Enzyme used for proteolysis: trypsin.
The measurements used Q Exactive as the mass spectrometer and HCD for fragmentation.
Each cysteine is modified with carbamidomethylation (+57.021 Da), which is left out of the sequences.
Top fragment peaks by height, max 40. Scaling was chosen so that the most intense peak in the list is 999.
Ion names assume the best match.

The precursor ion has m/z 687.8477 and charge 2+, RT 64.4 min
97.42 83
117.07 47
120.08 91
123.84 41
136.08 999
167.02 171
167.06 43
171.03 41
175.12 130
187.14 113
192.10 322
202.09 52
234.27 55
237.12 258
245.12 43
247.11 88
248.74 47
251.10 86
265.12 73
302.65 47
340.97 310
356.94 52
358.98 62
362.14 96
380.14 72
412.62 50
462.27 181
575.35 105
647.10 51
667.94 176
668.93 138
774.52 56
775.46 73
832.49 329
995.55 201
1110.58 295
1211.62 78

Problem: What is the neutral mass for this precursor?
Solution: Evaluating 2 × (m/z − 1.00728) gives 1373.681 Da.

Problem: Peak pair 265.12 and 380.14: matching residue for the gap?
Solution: For a gap of 115.02, the match is aspartate (D), with residue mass 115.03.

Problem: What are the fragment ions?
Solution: 175.12 is y1, 462.27 is y4, 575.35 is y5, 775.46 is y7, 832.49 is y8, 995.55 is y9, 1110.58 is y10, 1211.62 is y11, 265.12 is b2, 380.14 is b3, 245.12 is y2-NH3, 247.11 is b2-H2O, 362.14 is b3-H2O, 237.12 is a2, 136.08 is immonium Y

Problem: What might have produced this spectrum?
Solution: YTDYGSLISLSR [99%]